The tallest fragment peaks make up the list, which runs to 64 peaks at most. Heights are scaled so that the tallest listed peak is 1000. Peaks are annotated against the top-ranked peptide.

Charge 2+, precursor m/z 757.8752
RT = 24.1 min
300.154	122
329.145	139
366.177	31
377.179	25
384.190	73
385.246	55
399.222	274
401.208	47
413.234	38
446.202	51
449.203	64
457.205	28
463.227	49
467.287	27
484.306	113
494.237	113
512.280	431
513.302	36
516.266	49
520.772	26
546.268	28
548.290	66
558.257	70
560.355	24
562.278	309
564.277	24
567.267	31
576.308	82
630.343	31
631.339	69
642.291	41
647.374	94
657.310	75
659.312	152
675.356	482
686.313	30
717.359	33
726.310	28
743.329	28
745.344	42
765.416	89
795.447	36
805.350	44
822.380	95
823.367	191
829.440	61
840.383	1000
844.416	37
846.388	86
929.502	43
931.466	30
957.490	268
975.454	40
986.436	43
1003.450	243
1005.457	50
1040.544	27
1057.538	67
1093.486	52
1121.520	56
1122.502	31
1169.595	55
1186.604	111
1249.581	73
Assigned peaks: internal IAD (300.154), y2+ (329.145), internal TQF (377.179), b4+ (399.222), internal IADI (413.234), internal YPGQ (446.202), y3+ (457.205), y4+ (558.257), a6+ (647.374), internal PGQTQF (659.312), b6+ (675.356), y5+ (686.313), y6-NH3+ (726.310), y6+ (743.329), y7-H2O+ (822.380), y7-NH3+ (823.367), b8+ (829.440), y7+ (840.383), a9+ (929.502), b9+ (957.490), y8-NH3+ (986.436), y8+ (1003.450), b10-H2O+ (1040.544), b11-NH3+ (1169.595), b11+ (1186.604)
Ranking:
  VIADIYPGQTQFY [0.99]
Modified residues: none; Chemical formula: C72H103N15O21; Calculated monoisotopic mass: 1513.7453 Da; Precursor error: -6.2 ppm; Explained intensity: 58%; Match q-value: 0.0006; Precursor neutral mass: 1513.736 Da; Specificity: one end was not made by the enzyme; Order not fixed by the main ion series: V1-D4, F12-Y13

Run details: The protein sample was treated with trypsin for digestion. The instrument used was timsTOF Pro.